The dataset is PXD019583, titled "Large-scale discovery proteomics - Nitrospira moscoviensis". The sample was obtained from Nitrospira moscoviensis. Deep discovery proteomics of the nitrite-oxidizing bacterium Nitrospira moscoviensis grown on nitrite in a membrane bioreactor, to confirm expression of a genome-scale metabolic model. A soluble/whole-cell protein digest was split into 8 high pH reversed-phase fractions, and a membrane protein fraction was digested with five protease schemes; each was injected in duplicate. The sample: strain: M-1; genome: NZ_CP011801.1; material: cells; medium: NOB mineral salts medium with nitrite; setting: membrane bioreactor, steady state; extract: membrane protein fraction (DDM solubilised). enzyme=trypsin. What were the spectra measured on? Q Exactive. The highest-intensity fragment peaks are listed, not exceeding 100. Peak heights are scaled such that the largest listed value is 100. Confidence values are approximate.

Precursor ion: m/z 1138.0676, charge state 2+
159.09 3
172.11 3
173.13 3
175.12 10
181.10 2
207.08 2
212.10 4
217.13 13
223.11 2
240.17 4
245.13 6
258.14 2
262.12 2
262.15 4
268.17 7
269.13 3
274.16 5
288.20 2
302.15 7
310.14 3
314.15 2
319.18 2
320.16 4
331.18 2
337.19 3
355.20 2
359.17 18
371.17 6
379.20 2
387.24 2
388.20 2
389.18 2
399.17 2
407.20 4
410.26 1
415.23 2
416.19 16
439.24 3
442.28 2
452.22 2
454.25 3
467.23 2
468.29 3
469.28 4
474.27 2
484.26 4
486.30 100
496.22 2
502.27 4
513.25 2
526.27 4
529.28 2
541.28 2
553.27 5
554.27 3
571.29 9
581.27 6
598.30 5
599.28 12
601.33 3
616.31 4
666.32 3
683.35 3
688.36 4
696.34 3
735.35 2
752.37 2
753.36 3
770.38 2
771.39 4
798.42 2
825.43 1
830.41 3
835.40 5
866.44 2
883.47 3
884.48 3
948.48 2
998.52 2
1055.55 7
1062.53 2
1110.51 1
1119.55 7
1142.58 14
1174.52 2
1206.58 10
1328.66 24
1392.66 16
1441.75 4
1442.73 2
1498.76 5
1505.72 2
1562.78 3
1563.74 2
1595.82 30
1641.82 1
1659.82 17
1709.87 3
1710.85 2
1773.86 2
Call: SLGPFNPGIWSGNIM(+15.99)SDPTLR
P(correct): 0.99
Runners-up: nothing close
Formula: C101H155N27O31S | Precursor mass error: +4.5 ppm | Intensity explained: 78% | Cleavages seen: 17 of 20 | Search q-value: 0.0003 | Protein: Putative Nitrite oxidoreductase, membrane subunit (NITMOv2_3624, A0A0K2GGE5) | Position in protein: 199-219 | Species: Nitrospira moscoviensis
Peaks accounted for: 486.30: y4; 1595.82: y15-CH4SO; 1328.66: y12-CH4SO; 359.17: int. PFN; 1659.82: y15; 1392.66: y12; 416.19: int. GPFN; 1142.58: y11-CH4SO; 217.13: int. PF-CO; 599.28: b6-NH3; 1206.58: y11; 175.12: y1; 302.15: int. GPF; 1119.55: y10; 268.17: int. LGP; 1055.55: y10-CH4SO; 245.13: int. PF; 1498.76: y14-CH4SO; 598.30: b6-H2O; 835.40: y7; 484.26: b5-H2O; 502.27: b5; 688.36: y6; 212.10: int. NP; 616.31: b6; 1441.75: y13-CH4SO; 469.28: y4-NH3; 1562.78: y14; 884.48: b9 isotope; 1709.87: y16-CH4SO; 883.47: b9; 173.13: a2; 830.41: y15++; 337.19: b4-H2O; 269.13: int. NPG; 454.25: int. PGIW; 159.09: imm(W); 601.33: y5; 696.34: b7-NH3; 468.29: y4-H2O; 288.20: y2; 866.44: b9-NH3; 355.20: b4; 770.38: b8; 474.27: a5; 513.25: int. PFNPG; 752.37: b8-H2O; 1062.53: y9; 541.28: int. PGIWS; 262.12: int. FN; 948.48: y8; 415.23: int. LGPF; 1505.72: y13; 798.42: y15-CH4SO++; 258.14: b3; 1773.86: y16; 1641.82: y15-H2O